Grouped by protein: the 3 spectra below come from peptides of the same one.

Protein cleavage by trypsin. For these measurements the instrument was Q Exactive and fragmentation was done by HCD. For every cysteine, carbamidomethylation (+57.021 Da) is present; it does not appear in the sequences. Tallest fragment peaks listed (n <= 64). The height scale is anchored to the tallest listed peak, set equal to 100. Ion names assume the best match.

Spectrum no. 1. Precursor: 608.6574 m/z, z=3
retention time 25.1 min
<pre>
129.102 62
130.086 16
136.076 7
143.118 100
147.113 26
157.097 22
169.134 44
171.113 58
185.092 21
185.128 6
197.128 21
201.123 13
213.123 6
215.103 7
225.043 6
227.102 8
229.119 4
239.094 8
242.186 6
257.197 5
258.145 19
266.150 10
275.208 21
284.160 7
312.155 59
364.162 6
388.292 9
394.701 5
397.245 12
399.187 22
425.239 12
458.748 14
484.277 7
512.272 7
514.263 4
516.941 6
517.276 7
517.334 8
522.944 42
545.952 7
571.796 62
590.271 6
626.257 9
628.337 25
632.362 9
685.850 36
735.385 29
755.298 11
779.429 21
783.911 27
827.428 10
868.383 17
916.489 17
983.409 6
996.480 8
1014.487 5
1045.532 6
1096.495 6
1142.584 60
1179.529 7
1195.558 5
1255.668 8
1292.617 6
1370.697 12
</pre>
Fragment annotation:
  143.118 a2
  129.102 y1-H2O
  571.796 y9++
  1142.584 y9
  312.155 internal PVD
  171.113 b2
  169.134 internal PV-CO
  522.944 y13+++
  685.850 y11++
  735.385 y12++
  783.911 y13++
  147.113 y1
  628.337 y10++
  157.097 internal SP-CO
  399.187 internal SPVD
  185.092 internal SP
  779.429 b8
  275.208 y2
  197.128 internal PV
  258.145 b3
  916.489 y7
  130.086 y1-NH3
  458.748 y7++
  201.123 internal LS
  425.239 internal PVDL
  1370.697 y11
  397.245 internal LSPV
  755.298 internal PEHFDE
  827.428 y14++
  266.150 internal SPV-H2O
  632.362 y5
  626.257 internal PEHFD
  388.292 y3
  517.334 y4
  1255.668 y10
  227.102 internal PE
  215.103 internal VD
  284.160 internal SPV
  1045.532 b10
  242.186 internal IK
  364.162 internal PEH
  257.197 y2-H2O
  229.119 internal DL
  514.263 b10-H2O++
Call: GLSPVDLPEHFDEIKK, probability 99%

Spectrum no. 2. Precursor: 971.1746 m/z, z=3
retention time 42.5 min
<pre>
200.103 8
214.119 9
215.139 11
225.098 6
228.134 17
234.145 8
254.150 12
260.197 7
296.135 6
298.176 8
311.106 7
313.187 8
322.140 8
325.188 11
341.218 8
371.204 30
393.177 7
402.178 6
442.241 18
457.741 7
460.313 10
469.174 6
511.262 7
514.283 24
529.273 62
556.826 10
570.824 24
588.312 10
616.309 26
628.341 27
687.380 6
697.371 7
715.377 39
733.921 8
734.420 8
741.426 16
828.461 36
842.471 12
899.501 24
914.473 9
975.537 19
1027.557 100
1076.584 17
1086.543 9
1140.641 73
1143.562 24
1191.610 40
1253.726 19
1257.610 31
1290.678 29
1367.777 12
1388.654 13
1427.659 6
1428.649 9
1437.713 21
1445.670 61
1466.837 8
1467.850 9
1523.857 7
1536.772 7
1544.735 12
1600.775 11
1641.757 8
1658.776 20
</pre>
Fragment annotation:
  1027.557 b9
  1140.641 b10
  529.273 y5
  1445.670 y14
  715.377 b6
  828.461 b7
  1257.610 y12
  371.204 y3
  628.341 y6
  616.309 b5
  1143.562 y11
  570.824 b10++
  514.283 b9++
  899.501 b8
  1658.776 y16
  1253.726 b11
  442.241 y4
  228.134 internal IN
  741.426 y7
  1388.654 y13
  842.471 y8
  1367.777 b12
  1544.735 y15
  215.139 b2
  588.312 a5
  1467.850 b13 13C
  1428.649 y14-NH3
  1086.543 y10
  214.119 internal NV
  298.176 b3-H2O
  1641.757 y16-NH3
  734.420 b13++ 13C
  200.103 internal AQ
  313.187 internal IAQ
  234.145 y2
  733.921 b13++
  341.218 internal IIN
  1466.837 b13
  511.262 y5-H2O
  697.371 b6-H2O
  1523.857 b14
  687.380 a6
  296.135 internal SAH
  402.178 internal TYH
  1427.659 y14-H2O
  225.098 internal HS
Call: ITTYHVIAQIINVGMNGDETLVSAHSK, probability 99%
Likely interfering peptide: AISAYM[+15.9949]VDTGDTELTVLK (2+), giving y2 260.197, y4 460.313, y9 975.537, y10 1076.584, y11 1191.610, y12 1290.678, y13 1437.713, y14 1600.775

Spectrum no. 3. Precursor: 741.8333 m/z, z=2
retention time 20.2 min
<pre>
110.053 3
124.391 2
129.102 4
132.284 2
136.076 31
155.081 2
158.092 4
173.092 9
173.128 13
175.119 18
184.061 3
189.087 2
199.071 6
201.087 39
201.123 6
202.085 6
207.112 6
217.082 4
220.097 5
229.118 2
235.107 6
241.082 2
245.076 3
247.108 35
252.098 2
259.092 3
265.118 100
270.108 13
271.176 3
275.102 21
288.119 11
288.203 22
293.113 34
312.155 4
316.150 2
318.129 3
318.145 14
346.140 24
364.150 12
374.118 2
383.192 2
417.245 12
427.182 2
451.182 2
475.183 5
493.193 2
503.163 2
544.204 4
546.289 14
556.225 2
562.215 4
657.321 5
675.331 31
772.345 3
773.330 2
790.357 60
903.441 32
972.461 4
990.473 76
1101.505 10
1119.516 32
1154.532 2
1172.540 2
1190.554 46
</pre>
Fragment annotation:
  265.118 a2
  990.473 y8
  790.357 y6
  1190.554 y10
  201.087 internal AE
  293.113 b2
  903.441 y7
  1119.516 y9
  136.076 immonium Y
  675.331 y5
  346.140 b3-H2O
  288.203 y2
  275.102 b2-H2O
  175.119 y1
  546.289 y4
  173.128 internal SL-CO
  270.108 internal AES-H2O
  364.150 b3
  417.245 y3
  288.119 internal AES
  1101.505 y9-H2O
  173.092 internal AE-CO
  235.107 internal YA
  199.071 internal ES-H2O
  201.123 internal SL
  207.112 internal YA-CO
  475.183 b4-H2O
  657.321 y5-H2O
  217.082 internal ES
  972.461 y8-H2O
  562.215 b5-H2O
  158.092 y1-NH3
  245.076 internal DE
  772.345 y6-H2O
  271.176 y2-NH3
  259.092 internal EE
  374.118 internal DEE
  229.118 internal LD
  1172.540 y10-H2O
  503.163 internal DEEE
  773.330 y6-NH3
  316.150 internal SLD
  493.193 b4
  189.087 internal ES-CO
  451.182 internal YAES
  241.082 internal EE-H2O
Call: EYAESLDEEELR, probability 99%

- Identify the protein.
  Large ribosomal subunit protein uL18 (rpl18, O26130, Methanothermobacter thermautotrophicus).

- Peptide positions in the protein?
  ITTYHVIAQIINVGMNGDETLVSAHSK (39-65), EYAESLDEEELR (150-161), GLSPVDLPEHFDEIKK (171-186).

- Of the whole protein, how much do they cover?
  They account for 55 of the protein's 192 residues (29%).